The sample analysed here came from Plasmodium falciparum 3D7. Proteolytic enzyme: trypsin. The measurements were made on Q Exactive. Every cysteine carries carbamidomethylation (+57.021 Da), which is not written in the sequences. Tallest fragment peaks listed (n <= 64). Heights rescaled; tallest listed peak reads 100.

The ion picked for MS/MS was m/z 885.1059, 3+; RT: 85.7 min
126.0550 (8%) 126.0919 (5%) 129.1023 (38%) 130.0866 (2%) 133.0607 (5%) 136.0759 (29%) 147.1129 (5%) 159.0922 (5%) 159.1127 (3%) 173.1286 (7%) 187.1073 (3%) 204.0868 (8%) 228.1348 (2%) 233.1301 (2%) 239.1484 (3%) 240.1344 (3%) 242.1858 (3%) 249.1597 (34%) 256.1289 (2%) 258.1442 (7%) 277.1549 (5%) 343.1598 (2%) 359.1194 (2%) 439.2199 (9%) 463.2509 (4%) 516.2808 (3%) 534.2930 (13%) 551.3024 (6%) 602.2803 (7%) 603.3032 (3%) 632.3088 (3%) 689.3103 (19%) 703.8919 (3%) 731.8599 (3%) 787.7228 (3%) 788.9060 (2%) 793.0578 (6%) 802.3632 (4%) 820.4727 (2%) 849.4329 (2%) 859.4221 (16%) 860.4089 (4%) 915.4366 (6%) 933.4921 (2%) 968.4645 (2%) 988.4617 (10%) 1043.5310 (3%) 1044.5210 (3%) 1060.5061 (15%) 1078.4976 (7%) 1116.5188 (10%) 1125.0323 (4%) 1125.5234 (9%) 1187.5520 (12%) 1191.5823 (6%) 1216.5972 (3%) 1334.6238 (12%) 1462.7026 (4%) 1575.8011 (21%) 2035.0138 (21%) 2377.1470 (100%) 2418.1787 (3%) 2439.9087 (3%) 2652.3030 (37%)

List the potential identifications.
YIKESVENDIKFAQEGISYYEK (99%)

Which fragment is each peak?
{"y1-H2O": 129.1023, "y1-NH3": 130.0866, "Imm-Y": 136.0759, "y1": 147.1129, "internal SV-CO": 159.1127, "internal SV": 187.1073, "internal IK": 242.1858, "a2": 249.1597, "y2-H2O": 258.1442, "b2": 277.1549, "internal VEN": 343.1598, "internal END": 359.1194, "y3": 439.2199, "b4-H2O": 516.2808, "b4": 534.2930, "y4": 602.2803, "b5-H2O": 603.3032, "y5": 689.3103, "y12²⁺": 731.8599, "y20³⁺": 793.0578, "b7": 849.4329, "y7": 859.4221, "y8": 988.4617, "y18²⁺": 1060.5061, "b9": 1078.4976, "y9": 1116.5188, "y19²⁺": 1125.0323, "y10": 1187.5520, "b10": 1191.5823, "y11": 1334.6238, "y12": 1462.7026, "y13": 1575.8011, "b18-NH3": 2035.0138, "y20": 2377.1470}